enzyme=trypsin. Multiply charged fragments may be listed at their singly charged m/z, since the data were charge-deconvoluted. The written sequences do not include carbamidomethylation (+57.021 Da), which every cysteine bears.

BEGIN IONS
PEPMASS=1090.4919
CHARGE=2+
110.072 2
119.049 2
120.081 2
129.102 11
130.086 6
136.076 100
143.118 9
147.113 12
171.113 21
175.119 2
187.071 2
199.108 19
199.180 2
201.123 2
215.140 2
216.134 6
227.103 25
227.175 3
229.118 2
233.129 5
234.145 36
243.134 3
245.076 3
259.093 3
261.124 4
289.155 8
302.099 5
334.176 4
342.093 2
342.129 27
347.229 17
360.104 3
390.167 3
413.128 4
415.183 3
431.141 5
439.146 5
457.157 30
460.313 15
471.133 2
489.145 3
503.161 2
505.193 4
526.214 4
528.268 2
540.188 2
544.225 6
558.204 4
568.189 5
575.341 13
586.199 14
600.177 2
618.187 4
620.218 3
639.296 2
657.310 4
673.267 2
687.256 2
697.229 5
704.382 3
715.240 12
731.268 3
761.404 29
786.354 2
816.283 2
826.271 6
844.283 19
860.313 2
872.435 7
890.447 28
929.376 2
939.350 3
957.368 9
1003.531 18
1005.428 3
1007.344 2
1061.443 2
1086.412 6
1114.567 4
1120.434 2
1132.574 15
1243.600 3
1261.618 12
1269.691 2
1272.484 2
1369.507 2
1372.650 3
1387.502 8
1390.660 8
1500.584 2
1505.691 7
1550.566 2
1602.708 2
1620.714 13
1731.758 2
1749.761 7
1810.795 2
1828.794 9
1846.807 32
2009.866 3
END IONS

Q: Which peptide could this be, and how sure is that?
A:
1. VAYPEDDEEEIEGEDLLSK 99%

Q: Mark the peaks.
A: 129.102 (y1-H2O), 130.086 (y1-NH3), 136.076 (Y immonium), 143.118 (a2), 147.113 (y1), 171.113 (b2), 187.071 (internal EG), 199.108 (internal PE-CO), 199.180 (internal LL-CO), 201.123 (internal LS), 215.140 (internal EI-CO), 216.134 (y2-H2O), 227.103 (internal PE), 227.175 (internal LL), 229.118 (internal DL), 233.129 (internal YP-CO), 234.145 (y2), 243.134 (internal EI), 245.076 (internal ED), 259.093 (internal EE), 261.124 (internal YP), 302.099 (internal GED), 334.176 (b3), 342.093 (internal EDD-H2O), 342.129 (internal PED), 347.229 (y3), 360.104 (internal EDD), 390.167 (internal YPE), 415.183 (internal GEDL), 431.141 (internal EGED), 457.157 (internal PEDD), 460.313 (y4), 489.145 (internal EDDE), 503.161 (internal DEEE), 505.193 (internal YPED), 575.341 (y5), 586.199 (internal PEDDE), 704.382 (y6), 715.240 (internal PEDDEE), 761.404 (y7), 872.435 (y8-H2O), 890.447 (y8), 1003.531 (y9), 1114.567 (y10-H2O), 1132.574 (y10), 1243.600 (y11-H2O), 1261.618 (y11), 1372.650 (y12-H2O), 1390.660 (y12), 1505.691 (y13), 1602.708 (y14-H2O), 1620.714 (y14), 1731.758 (y15-H2O), 1749.761 (y15), 1828.794 (y16-H2O), 1846.807 (y16), 2009.866 (y17)

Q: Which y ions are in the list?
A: y1, y2, y3, y4, y5, y6, y7, y8, y9, y10, y11, y12, y13, y14, y15, y16 and y17.

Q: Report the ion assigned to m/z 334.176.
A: Peak at m/z 334.176, assigned b3: the first 3 residues (VAY), charge 1+.

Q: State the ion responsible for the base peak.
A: Peak m/z 136.076 -> Y immonium: the immonium ion of tyrosine.